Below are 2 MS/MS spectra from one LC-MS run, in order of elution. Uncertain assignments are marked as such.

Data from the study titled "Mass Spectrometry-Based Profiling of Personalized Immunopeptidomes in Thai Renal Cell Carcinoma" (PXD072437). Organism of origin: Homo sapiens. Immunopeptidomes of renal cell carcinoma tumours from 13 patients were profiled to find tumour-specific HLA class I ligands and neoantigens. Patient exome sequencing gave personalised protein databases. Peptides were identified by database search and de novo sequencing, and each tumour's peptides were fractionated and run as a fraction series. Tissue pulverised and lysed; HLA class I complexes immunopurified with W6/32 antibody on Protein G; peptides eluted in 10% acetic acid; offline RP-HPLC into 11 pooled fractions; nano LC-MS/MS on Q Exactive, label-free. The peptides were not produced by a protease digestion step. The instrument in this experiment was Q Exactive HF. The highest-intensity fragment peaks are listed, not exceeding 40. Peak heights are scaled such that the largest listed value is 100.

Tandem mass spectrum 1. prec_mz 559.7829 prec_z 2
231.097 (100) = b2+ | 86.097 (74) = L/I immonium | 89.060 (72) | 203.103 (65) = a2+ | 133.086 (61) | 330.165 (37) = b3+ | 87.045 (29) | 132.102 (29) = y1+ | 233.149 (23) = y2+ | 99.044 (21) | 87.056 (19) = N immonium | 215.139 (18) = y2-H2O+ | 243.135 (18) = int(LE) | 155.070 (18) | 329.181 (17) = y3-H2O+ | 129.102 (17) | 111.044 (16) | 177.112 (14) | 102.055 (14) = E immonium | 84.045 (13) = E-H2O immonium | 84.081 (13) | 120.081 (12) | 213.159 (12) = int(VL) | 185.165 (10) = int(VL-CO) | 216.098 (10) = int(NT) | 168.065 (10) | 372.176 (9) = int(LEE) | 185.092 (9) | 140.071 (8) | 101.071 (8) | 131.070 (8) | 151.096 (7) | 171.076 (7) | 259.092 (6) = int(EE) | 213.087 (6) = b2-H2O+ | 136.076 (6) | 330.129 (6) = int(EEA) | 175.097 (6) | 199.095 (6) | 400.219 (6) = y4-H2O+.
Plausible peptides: {"TEVLEEANTL": 0.75, "something else": 0.25}

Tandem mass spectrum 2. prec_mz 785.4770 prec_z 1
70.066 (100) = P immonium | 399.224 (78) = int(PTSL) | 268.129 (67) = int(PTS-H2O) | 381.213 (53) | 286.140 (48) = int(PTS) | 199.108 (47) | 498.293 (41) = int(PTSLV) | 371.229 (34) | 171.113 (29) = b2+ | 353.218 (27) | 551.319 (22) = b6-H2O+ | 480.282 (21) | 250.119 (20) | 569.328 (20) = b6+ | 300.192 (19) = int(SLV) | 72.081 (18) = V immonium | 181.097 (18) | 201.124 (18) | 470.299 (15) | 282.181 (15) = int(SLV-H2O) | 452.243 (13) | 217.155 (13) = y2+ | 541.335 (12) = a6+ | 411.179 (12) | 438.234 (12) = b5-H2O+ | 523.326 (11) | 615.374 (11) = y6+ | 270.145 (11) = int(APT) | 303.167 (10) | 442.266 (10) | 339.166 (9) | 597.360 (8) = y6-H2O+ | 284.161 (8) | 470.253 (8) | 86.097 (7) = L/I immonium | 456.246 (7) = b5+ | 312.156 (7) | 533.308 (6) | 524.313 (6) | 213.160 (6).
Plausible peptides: {"VAPTSLVV": 0.80, "something else": 0.20}